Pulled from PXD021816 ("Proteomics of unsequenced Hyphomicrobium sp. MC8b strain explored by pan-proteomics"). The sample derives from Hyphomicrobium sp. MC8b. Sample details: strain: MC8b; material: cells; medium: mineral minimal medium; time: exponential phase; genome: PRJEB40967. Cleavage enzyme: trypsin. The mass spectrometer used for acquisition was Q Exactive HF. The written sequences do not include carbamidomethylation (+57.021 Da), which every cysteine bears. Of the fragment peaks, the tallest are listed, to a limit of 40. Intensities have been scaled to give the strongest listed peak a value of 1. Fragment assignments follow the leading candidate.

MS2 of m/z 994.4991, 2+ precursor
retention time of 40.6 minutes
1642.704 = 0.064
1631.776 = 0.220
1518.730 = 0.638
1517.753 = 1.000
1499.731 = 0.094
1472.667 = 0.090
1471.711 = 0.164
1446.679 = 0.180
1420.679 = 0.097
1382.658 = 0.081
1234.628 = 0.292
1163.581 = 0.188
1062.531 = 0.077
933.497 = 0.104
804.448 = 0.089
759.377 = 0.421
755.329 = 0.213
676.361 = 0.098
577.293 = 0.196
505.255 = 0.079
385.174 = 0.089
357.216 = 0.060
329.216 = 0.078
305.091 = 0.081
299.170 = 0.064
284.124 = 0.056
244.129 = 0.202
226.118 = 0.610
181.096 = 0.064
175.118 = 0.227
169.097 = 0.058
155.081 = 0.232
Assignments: 175.118 y1, 577.293 y5, 676.361 y6, 804.448 y7, 933.497 y8, 1062.531 y9, 1163.581 y10, 1234.628 y11, 1420.679 y13, 1517.753 y14, 759.377 y14²⁺, 1631.776 y15, 244.129 b3, 357.216 b4, 1499.731 y14-H2O, 155.081 b2-H2O, 226.118 b3-H2O, 329.216 a4, 284.124 int PGE, 299.170 int AIN
ID: ATAINPGEATEEKVSLSDR 99%
Matched intensity: 71%
Bonds covered: 12 of 18
Order not fixed by the main ion series: A1-A3, G7-E8, S15-D18